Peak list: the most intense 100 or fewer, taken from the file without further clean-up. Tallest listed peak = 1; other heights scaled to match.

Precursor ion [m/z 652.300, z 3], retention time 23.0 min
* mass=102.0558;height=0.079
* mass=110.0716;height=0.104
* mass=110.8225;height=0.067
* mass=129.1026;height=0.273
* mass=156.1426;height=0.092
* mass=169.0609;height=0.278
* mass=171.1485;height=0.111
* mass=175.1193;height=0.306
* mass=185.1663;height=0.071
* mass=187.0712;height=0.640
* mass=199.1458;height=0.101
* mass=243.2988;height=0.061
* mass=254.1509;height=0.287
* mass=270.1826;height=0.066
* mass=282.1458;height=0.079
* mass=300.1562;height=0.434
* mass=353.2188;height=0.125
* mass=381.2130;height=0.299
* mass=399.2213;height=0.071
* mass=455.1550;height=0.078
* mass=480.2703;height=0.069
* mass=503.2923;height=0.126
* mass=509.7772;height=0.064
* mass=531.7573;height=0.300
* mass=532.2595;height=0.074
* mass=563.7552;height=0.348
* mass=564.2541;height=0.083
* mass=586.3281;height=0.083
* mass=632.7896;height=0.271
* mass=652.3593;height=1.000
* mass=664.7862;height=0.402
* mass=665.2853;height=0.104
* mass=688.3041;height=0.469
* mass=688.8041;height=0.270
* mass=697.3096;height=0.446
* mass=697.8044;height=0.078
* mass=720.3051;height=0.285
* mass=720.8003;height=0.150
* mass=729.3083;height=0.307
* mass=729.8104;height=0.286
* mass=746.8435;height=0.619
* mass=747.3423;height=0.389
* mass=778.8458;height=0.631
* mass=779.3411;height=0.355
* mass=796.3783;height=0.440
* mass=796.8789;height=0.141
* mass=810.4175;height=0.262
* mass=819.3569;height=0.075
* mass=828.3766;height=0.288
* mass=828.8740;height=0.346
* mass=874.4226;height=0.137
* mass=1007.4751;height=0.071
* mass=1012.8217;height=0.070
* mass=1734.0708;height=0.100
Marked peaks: 175.12 y1, 503.29 y4, 874.42 y7, 563.76 y9++, 664.79 y11++, 729.31 y12++, 778.85 y13++, 828.38 y14++, 187.07 b2, 300.16 b3, 399.22 b4, 586.33 y5-CH4SO, 810.42 y7-CH4SO, 531.76 y9-CH4SO++, 632.79 y11-CH4SO++, 697.31 y12-CH4SO++, 720.31 y12-H2O++, 746.84 y13-CH4SO++, 796.38 y14-CH4SO++, 169.06 b2-H2O, 282.15 b3-H2O, 381.21 b4-H2O, 102.06 a1, 171.15 int. VV-CO, 199.15 int. VV, 270.18 int. GIV, 455.16 int. SN[Deamidated]HD, 110.07 immonium H, 532.26 y9-CH4SO++ isotope, 564.25 y9++ isotope, 665.29 y11++ isotope, 720.80 y12-H2O++ isotope, 729.81 y12++ isotope, 747.34 y13-CH4SO++ isotope, 779.34 y13++ isotope, 796.88 y14-CH4SO++ isotope, 828.87 y14++ isotope
Potential peptides:
#1 EGIVVESN[Deamidated]HDSHM[Oxidation]AKER, probability 95%
Modifications: deamidation on N8 and oxidation on M13 | Chemical formula: C79H127N25O31S | Calculated monoisotopic mass: 1953.8851 Da | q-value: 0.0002 | Taxon: Homo sapiens | Precursor neutral mass: 1953.878 Da | Stretches of unproven order: E1-G2, S7-N8, H9-D10, S11-M13, A14-E16

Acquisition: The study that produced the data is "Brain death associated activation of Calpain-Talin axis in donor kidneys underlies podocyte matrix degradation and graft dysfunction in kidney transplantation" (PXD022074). In terms of species, the sample is from Homo sapiens. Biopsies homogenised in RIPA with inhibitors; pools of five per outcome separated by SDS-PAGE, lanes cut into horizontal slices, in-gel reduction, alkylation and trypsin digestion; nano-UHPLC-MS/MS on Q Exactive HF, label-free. Recorded for this sample: run type: fraction series; material: kidney cortex biopsy, pooled; fraction: gel slice 11. Proteins were subjected to digestion with trypsin. Instrument used: Q Exactive HF.